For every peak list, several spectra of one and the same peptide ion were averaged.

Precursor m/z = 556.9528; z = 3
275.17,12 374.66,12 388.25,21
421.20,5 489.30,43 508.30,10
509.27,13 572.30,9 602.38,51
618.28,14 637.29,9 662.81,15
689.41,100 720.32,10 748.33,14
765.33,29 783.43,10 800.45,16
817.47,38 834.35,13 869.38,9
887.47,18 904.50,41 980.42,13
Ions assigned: y2 = 275.17; y3 = 388.25; y4 = 489.30; y5 = 602.38; y6 = 689.41; y7 = 817.47; y8 = 904.50; b3 = 421.20; b6 = 765.33; b8 = 980.42; y7-NH3 = 800.45; y8-NH3 = 887.47; b5-H2O = 618.28; b6-NH3++ = 374.66; b7-H2O = 834.35
Peptide call: YKENTESQSLTLQK (very high)
Modified residues: none; Molecular formula: C71H117N19O27; Calculated monoisotopic mass: 1667.8366 Da; Explained intensity: 81%; Cleavages seen: 8 of 13

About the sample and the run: Species of origin: Zea mays. The experiment used CID for fragmentation.